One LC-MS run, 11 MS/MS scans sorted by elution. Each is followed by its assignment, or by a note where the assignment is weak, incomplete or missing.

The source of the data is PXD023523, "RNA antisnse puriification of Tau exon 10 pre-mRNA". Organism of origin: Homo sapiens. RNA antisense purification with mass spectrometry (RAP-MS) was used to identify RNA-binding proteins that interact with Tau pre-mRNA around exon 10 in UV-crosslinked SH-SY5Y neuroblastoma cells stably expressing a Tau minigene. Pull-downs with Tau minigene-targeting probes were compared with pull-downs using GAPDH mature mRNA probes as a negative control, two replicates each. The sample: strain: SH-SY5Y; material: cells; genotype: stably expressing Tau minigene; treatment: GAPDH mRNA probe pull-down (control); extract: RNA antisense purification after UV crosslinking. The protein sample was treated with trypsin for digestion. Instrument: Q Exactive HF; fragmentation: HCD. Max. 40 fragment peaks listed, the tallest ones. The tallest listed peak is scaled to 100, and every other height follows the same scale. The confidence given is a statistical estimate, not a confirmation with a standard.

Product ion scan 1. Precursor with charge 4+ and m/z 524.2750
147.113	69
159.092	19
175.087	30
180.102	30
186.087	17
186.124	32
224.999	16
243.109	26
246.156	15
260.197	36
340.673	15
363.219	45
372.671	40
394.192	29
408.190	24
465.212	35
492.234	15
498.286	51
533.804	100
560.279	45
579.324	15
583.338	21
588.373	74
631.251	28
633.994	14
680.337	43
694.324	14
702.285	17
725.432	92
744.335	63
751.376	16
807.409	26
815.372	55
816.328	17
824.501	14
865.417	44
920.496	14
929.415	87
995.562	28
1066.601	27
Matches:
1) IM(ox)RPDDANVAGNVHGGTILK, 99%
Fragment ions:
147.113: y1
260.197: y2
588.373: y6
725.432: y7
363.219: y7^2
824.501: y8
995.562: y10
498.286: y10^2
1066.601: y11
533.804: y11^2
583.338: y12^2
744.335: b6
372.671: b6^2
815.372: b7
408.190: b7^2
929.415: b8
465.212: b8^2
680.337: b6-CH4SO
751.376: b7-CH4SO
865.417: b8-CH4SO
186.087: int. AN
243.109: int. AGN

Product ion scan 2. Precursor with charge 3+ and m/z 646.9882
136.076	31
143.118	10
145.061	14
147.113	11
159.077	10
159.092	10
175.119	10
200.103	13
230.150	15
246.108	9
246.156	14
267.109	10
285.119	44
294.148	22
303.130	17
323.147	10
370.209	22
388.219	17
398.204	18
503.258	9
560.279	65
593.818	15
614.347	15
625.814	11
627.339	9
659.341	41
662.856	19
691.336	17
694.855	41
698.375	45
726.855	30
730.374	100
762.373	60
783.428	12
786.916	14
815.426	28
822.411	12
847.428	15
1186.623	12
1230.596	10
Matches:
1) SGTGIAAMSVM(ox)RPEQIM(ox)K, 90%
2) SGTGIAAM(ox)SVMRPEQIM(ox)K, 10%
Fragment ions (top candidate):
147.113: y1
294.148: y2
625.814: y10^2
691.336: y11^2
726.855: y12^2
762.373: y13^2
847.428: y15^2
145.061: b2
246.108: b3
303.130: b4
230.150: y2-CH4SO
1186.623: y10-CH4SO
593.818: y10-CH4SO^2
659.341: y11-CH4SO^2
694.855: y12-CH4SO^2
730.374: y13-CH4SO^2
815.426: y15-CH4SO^2
285.119: b4-H2O
398.204: b5-H2O

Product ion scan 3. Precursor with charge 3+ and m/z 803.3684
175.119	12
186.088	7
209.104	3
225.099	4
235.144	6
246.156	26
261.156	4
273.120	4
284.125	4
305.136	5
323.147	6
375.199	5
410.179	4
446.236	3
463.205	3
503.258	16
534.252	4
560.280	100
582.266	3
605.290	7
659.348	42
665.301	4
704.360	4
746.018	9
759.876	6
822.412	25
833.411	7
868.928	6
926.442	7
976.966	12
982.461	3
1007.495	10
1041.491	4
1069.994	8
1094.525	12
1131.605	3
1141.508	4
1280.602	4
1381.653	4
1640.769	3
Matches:
1) DGPGETDAFGNSEGKELVASGENK, 99%
Fragment ions:
261.156: y2
534.252: y5
605.290: y6
704.360: y7
1131.605: y11
759.876: y15^2
833.411: y16^2
868.928: y17^2
926.442: y18^2
976.966: y19^2
1041.491: y20^2
1069.994: y21^2
746.018: y22^3

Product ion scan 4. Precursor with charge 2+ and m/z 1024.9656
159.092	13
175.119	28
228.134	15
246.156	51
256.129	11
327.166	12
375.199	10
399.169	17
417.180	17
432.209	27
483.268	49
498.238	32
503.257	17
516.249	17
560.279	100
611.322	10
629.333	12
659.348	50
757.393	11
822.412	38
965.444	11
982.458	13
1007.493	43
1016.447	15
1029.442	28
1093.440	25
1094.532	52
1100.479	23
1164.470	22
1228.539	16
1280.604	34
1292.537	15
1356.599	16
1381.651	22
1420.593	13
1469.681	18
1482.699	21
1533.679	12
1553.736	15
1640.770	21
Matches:
1) TPMSVLQQAGGSM(ox)M(ox)DGPGPR, 90%
Fragment ions:
175.119: y1
483.268: y5
1093.440: y11
1164.470: y12
1292.537: y13
1420.593: y14
1533.679: y15
417.180: b4
516.249: b5
629.333: b6
757.393: b7
1029.442: y11-CH4SO
1100.479: y12-CH4SO
1228.539: y13-CH4SO
1356.599: y14-CH4SO
1469.681: y15-CH4SO
399.169: b4-H2O
498.238: b5-H2O
611.322: b6-H2O
1016.447: precursor-NH3^2

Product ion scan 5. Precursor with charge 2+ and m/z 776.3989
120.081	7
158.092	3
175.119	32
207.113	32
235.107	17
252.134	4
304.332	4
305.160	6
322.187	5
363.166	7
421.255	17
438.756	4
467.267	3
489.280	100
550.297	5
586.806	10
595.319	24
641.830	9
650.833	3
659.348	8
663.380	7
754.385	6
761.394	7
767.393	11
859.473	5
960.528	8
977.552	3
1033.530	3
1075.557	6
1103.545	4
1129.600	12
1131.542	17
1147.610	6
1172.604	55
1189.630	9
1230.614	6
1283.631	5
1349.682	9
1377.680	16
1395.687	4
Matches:
1) SFQPDTGRIEVFR, 99%
Fragment ions:
175.119: y1
322.187: y2
421.255: y3
550.297: y4
663.380: y5
438.756: y7^2
977.552: y8
489.280: y8^2
1189.630: y10
595.319: y10^2
659.348: y11^2
235.107: b2
363.166: b3
1131.542: b10
1230.614: b11
1377.680: b12
158.092: y1-NH3
305.160: y2-NH3
859.473: y7-NH3
960.528: y8-NH3
1075.557: y9-NH3
1172.604: y10-NH3
586.806: y10-NH3^2
650.833: y11-NH3^2
207.113: a2
1103.545: a10
1349.682: a12
767.393: precursor-H2O^2
120.081: imm F

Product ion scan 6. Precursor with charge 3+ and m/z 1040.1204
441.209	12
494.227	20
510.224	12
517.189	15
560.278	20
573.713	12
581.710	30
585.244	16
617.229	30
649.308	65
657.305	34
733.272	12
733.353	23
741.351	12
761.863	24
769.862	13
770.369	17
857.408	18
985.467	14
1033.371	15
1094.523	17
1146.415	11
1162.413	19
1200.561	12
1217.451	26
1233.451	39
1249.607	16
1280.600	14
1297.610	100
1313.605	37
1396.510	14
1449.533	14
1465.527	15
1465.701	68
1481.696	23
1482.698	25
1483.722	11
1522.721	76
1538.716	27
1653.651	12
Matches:
1) NSM(ox)HVDM(ox)ADEAYSIGPAPSQQSYLSMEK, 90%
Fragment ions:
494.227: y4
770.369: y6
857.408: y7
985.467: y8
1200.561: y10
1297.610: y11
649.308: y11^2
1465.701: y13
733.353: y13^2
1522.721: y14
761.863: y14^2
585.244: b5
1033.371: b9
517.189: b9^2
1162.413: b10
581.710: b10^2
1233.451: b11
617.229: b11^2
1396.510: b12
1653.651: b15
1465.527: b13-H2O
733.272: b13-H2O^2
441.209: int. PSQQ

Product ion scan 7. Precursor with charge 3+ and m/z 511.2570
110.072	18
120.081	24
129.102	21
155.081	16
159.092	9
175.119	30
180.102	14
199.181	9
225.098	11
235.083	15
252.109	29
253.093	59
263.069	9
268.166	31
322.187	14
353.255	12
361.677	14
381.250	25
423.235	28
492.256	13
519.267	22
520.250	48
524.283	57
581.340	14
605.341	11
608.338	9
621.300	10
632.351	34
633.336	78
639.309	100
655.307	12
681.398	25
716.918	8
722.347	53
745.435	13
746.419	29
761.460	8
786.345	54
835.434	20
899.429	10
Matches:
1) KFYTDLMNMIQK, 50%
2) KFYTDMLNMIQK, 10%
3) anything else, 40%
Fragment ions (top candidate):
633.336: y5
655.307: b5
899.429: b7
129.102: y1-H2O
120.081: imm F

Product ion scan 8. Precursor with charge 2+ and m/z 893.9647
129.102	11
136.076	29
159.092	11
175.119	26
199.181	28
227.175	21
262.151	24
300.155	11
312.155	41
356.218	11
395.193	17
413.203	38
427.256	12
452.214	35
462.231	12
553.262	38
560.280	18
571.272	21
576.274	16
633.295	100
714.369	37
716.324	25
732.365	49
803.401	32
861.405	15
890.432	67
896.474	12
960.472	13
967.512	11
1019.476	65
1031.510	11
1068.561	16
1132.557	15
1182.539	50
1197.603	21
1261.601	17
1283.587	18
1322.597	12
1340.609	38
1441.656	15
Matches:
1) LIEAVETAVM(ox)PQWQR, 99%
Fragment ions:
175.119: y1
714.369: y5
861.405: y6
960.472: y7
1031.510: y8
1132.557: y9
1261.601: y10
227.175: b2
356.218: b3
427.256: b4
896.474: y7-CH4SO
967.512: y8-CH4SO
1068.561: y9-CH4SO
1197.603: y10-CH4SO
199.181: a2
300.155: int. EAV
159.092: imm W

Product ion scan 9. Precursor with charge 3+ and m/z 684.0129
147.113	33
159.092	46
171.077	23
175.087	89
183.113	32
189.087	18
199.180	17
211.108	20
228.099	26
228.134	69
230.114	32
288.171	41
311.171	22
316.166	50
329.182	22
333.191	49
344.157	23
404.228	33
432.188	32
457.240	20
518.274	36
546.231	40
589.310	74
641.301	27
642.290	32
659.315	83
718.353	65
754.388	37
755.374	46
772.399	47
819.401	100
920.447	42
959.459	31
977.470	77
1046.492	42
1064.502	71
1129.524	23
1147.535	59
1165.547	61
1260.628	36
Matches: no reliable match

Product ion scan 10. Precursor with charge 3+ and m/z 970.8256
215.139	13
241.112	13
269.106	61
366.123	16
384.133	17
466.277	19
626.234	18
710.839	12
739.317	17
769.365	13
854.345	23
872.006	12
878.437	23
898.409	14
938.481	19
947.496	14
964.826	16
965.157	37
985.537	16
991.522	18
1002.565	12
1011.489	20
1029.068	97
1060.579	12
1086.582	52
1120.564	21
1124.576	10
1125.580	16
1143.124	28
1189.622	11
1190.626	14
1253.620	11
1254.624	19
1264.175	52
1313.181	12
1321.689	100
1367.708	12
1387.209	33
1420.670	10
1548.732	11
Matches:
1) HMDGGQIDGQEITATAVLAPWPRPPPR, 90%
Fragment ions:
466.277: y4
1002.565: y8
872.006: y16^2
1029.068: y19^2
1086.582: y20^2
1143.124: y21^2
1264.175: y24^2
1321.689: y25^2
1387.209: y26^2
269.106: b2
384.133: b3
626.234: b6
739.317: b7
854.345: b8
985.537: y8-NH3
1313.181: y25-NH3^2
366.123: b3-H2O
241.112: a2
964.826: precursor-H2O^3
965.157: precursor-NH3^3
215.139: int. IT

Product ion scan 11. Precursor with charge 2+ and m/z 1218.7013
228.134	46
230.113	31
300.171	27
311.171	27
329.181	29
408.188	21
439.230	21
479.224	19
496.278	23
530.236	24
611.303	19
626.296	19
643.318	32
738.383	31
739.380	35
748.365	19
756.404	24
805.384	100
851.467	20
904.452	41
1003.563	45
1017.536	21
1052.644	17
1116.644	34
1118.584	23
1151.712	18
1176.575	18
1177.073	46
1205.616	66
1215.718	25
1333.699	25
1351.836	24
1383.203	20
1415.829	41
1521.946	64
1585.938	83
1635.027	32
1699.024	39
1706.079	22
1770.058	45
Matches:
1) LEQGPAAAIGLSLVIGIVM(ox)AEVLR, 90%
Fragment ions:
1003.563: y9
1116.644: y10
1215.718: y11
1415.829: y13
1585.938: y15
1699.024: y16
1770.058: y17
738.383: b8
851.467: b9
1052.644: y10-CH4SO
1151.712: y11-CH4SO
1351.836: y13-CH4SO
1521.946: y15-CH4SO
1635.027: y16-CH4SO
311.171: int. PAAA